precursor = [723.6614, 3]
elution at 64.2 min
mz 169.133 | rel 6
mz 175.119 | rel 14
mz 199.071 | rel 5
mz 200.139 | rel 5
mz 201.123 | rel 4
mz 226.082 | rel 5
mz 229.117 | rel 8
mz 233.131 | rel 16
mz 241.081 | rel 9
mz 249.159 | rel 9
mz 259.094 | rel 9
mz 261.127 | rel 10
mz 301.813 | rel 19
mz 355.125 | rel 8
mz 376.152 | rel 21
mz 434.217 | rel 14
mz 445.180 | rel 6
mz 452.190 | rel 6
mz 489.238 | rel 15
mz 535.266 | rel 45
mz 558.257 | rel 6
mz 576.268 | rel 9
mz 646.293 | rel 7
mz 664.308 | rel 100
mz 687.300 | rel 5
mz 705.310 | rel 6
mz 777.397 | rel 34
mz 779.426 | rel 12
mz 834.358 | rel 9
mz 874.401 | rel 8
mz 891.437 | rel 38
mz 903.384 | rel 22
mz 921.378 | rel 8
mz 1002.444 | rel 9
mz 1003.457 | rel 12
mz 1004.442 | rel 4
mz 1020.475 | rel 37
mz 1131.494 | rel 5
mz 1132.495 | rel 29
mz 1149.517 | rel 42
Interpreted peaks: y1 = 175.119; y3 = 434.217; y4 = 535.266; y5 = 664.308; y6 = 777.397; y7 = 891.437; b2 = 261.127; b3 = 376.152; b4 = 489.238; b5 = 576.268; b6 = 705.310; b7 = 834.358; b8 = 921.378; b9 = 1020.475; b10 = 1149.517; y5-H2O = 646.293; y7-NH3 = 874.401; y8-NH3 = 1003.457; y9-NH3 = 1132.495; b5-H2O = 558.257; b6-H2O = 687.300; b8-H2O = 903.384; b9-H2O = 1002.444; b10-H2O = 1131.494; a2 = 233.131; internal-LS = 201.123; internal-ID = 229.117; internal-EE-H2O = 241.081; internal-EE = 259.094
Hits: {"M[+15.9949]IDLSEESVEENIETC[+57.0215]VR": 0.99}
Monoisotopic mass: 2167.9613 Da
Share of listed intensity explained: 87%
Backbone bonds with an ion: 15 of 17
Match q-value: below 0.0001
From protein: Fructose-bisphosphate aldolase (SMACR_08213, A0A8S8ZDL3)
Cleavage: one end was not made by the enzyme
Order taken from the database: M1-I2, C16-V17

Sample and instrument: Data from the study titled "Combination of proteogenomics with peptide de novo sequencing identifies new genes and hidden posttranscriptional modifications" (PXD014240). The sample originates from Sordaria macrospora. Experimental condition: strain: R19027 (wild type); genotype: wild type; genome: PRJNA391581; material: mycelium; time: 7 days; medium: BMM liquid medium; method: trypsin digestion, pH 8. Enzymatic digestion was performed using trypsin.